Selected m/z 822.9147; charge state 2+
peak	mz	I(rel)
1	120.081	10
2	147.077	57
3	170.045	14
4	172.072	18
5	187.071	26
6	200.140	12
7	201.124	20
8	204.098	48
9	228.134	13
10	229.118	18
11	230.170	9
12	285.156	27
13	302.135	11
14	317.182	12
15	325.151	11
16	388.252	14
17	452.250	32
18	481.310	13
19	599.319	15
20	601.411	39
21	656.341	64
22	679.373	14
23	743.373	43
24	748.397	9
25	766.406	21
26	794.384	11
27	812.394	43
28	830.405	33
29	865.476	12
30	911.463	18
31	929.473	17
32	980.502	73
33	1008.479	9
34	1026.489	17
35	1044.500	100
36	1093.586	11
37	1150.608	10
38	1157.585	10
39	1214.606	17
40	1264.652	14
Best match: (+304.21)-M(+15.99)FGSSVDLGNLGQ
Certainty: 0.99
Modified residues: a TMTpro tag on the N-terminus and oxidation on M1 | Formula: C64[13C]7H114N16[15N]2O24S | Calculated monoisotopic mass: 1643.8150 Da | Backbone bonds with an ion: 12 of 12 | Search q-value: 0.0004 | Organism: Homo sapiens | Order not fixed by the main ion series: none
Ion assignments:
- 120.081: immonium F
- 147.077: y1
- 172.072: GN internal
- 187.071: y2-NH3
- 200.140: NL-CO internal
- 201.124: DL-CO internal
- 204.098: y2
- 228.134: NL internal
- 229.118: DL internal
- 285.156: LGN internal
- 302.135: SVD internal
- 317.182: y3
- 452.250: b1
- 599.319: b2
- 656.341: b3
- 679.373: b4-CH4SO
- 743.373: b4
- 766.406: b5-CH4SO
- 812.394: b5-H2O
- 830.405: b5
- 865.476: b6-CH4SO
- 911.463: b6-H2O
- 929.473: b6
- 980.502: b7-CH4SO
- 1026.489: b7-H2O
- 1044.500: b7
- 1093.586: b8-CH4SO
- 1150.608: b9-CH4SO
- 1157.585: b8
- 1214.606: b9
- 1264.652: b10-CH4SO

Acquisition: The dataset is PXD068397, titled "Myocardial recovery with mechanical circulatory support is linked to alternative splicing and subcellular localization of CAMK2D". Species of origin: Homo sapiens. enzyme=trypsin. The experiment used Q Exactive HF-X as its mass spectrometer. Where isotope peaks gave a fragment's charge, it was converted to its singly charged m/z.